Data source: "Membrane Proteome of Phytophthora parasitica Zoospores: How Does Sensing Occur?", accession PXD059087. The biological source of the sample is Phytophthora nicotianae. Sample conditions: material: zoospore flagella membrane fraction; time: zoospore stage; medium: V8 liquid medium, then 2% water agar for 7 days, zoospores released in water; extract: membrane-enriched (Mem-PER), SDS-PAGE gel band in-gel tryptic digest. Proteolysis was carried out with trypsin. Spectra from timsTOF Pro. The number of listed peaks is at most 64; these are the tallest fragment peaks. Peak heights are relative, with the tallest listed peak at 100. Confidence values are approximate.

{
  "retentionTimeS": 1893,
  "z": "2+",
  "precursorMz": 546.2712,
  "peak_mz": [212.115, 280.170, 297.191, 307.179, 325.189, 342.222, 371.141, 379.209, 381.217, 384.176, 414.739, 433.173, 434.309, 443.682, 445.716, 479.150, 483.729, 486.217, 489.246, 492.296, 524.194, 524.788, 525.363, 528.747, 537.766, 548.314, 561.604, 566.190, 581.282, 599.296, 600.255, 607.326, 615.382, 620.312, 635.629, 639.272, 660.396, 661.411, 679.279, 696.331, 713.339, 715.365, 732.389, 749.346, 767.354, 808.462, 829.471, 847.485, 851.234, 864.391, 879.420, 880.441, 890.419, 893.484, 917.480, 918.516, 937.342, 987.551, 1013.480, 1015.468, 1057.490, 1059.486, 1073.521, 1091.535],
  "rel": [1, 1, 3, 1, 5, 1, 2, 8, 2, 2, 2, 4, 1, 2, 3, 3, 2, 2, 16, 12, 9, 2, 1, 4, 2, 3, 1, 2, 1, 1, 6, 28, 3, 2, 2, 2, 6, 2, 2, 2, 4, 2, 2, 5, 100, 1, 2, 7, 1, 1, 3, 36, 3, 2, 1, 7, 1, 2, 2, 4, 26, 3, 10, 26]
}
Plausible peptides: {"NPLC(+57.02)DIFGR": "99%"}
Molecular formula: C47H74N14O14S | Precursor mass error: +4.5 ppm | Explained intensity: 63% | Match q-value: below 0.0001 | Observed mass: 1090.528 Da
Peak assignments:
379.209  y3
492.296  y4
607.326  y5
767.354  y6
384.176  y6++
880.441  y7
489.246  y8++
325.189  b3
600.255  b5
713.339  b6
749.346  y6-H2O
307.179  b3-H2O
297.191  a3
537.766  parent-NH3++
1091.535  parent